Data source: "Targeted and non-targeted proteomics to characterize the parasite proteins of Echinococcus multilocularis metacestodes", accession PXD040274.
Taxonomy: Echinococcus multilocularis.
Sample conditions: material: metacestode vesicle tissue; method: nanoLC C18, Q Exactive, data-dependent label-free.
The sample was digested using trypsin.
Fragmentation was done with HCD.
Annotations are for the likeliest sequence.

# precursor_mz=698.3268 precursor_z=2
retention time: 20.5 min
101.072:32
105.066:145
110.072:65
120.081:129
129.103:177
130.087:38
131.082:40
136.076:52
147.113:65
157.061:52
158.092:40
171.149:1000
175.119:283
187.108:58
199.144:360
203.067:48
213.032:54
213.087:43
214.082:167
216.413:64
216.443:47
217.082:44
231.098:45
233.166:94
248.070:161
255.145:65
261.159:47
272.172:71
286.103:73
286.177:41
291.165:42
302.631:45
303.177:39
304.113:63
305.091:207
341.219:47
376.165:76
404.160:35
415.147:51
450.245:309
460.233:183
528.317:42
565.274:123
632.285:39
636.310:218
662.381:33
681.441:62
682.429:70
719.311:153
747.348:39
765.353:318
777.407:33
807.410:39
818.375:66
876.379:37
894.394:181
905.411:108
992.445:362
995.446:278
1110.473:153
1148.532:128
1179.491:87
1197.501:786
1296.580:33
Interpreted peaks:
- a2+, 171.149
- y10+, 1197.501
- b2+, 199.144
- y6+, 765.353
- y3+, 450.245
- y1+, 175.119
- y8+, 995.446
- y5+, 636.310
- y7+, 894.394
- y9+, 1110.473
- imm. F, 120.081
- y4+, 565.274
- y10-H2O+, 1179.491
- internal SDT-H2O, 286.103
- internal SDT, 304.113
- internal VS, 187.108
- internal SD, 203.067
- internal TE, 231.098
- internal DT, 217.082
- internal TE-H2O, 213.087
- b3+, 286.177
- y1-NH3+, 158.092
- y2+, 303.177
- y6-H2O+, 747.348
- y7-H2O+, 876.379
- y11+, 1296.580
- imm. Q, 101.072
Leading candidate: VVSDTEEADFQR
Confidence in the match: 99%
Chemical formula: C58H90N16O24; Theoretical neutral mass: 1394.6314 Da; Bonds covered: 11 of 11; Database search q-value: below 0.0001; Source protein: Eukaryotic translation initiation factor 2 subunit 1 (A0A068Y2X8); Measured neutral mass: 1394.639 Da; Residues whose order the peaks leave open: none